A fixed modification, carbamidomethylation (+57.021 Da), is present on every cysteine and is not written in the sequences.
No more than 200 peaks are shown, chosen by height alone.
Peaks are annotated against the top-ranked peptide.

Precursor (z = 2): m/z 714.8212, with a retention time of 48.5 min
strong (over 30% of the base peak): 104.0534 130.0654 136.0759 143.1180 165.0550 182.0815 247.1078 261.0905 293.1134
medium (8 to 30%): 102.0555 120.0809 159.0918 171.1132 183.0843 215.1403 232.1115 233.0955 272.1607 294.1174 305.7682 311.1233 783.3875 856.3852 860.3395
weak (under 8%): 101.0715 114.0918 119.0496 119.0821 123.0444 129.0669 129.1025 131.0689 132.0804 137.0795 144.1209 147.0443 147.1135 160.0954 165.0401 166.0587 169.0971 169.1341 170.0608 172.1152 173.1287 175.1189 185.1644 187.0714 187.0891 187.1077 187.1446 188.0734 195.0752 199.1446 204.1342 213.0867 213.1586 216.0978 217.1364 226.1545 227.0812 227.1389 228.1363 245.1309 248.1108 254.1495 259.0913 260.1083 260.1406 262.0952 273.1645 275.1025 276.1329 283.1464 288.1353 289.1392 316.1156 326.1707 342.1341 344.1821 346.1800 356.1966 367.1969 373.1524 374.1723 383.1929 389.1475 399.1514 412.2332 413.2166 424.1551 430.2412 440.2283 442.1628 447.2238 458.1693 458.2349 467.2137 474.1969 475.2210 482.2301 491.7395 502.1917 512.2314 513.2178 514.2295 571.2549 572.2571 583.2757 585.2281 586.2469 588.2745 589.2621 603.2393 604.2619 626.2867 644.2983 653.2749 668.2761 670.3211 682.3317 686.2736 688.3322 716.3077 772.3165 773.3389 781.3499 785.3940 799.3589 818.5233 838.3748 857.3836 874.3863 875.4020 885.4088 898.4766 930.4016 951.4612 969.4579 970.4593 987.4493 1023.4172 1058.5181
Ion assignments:
y1	182.0815
y2	311.1233
y3	442.1628
b2	171.1132
b3	272.1607
b4	458.2349
b6	644.2983
b7	773.3389
b8	874.3863
y2-H2O	293.1134
y3-H2O	424.1551
b3-H2O	254.1495
b4-H2O	440.2283
b6-H2O	626.2867
b8-H2O	856.3852
b9-H2O	969.4579
a2	143.1180
a4	430.2412
internal GE	187.0714
internal IT-CO	187.1446
internal IT	215.1403
internal LM-CO	217.1364
internal ME-CO	233.0955
internal LM	245.1309
internal EE	259.0913
internal TW-CO	260.1406
internal ME	261.0905
internal TW	288.1353
internal GEE	316.1156
internal ETL-H2O	326.1707
internal ETL	344.1821
internal TLM	346.1800
internal WGE	373.1524
internal LME	374.1723
internal TWGE	474.1969
internal ETLM	475.2210
internal WGEE	502.1917
imm E	102.0555
imm M	104.0534
imm Y	136.0759
imm W	159.0918
imm Y 13C	137.0795
a2 13C	144.1209
imm W 13C	160.0954
b2 13C	172.1152
y1 13C	183.0843
internal ME 13C	262.0952
b3 13C	273.1645
internal TW 13C	289.1392
y2-H2O 13C	294.1174
b8-H2O 13C	857.3836
b9-H2O 13C	970.4593
Rank 1: GITWGEETLMEY
Posterior probability: 99%
Elemental formula: C64H93N13O22S
Theoretical neutral mass: 1427.6279 Da
Share of listed intensity explained: 63%
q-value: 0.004
From protein: Cytochrome c (CYCS, P62894)
Measured neutral mass: 1427.628 Da
Specificity: one end was not made by the enzyme

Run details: The sample was prepared from Homo sapiens. The sample: material: HDL from plasma; clinical group: healthy control (potential kidney donor). Proteolysis was carried out with trypsin. Instrument of acquisition: Q Exactive.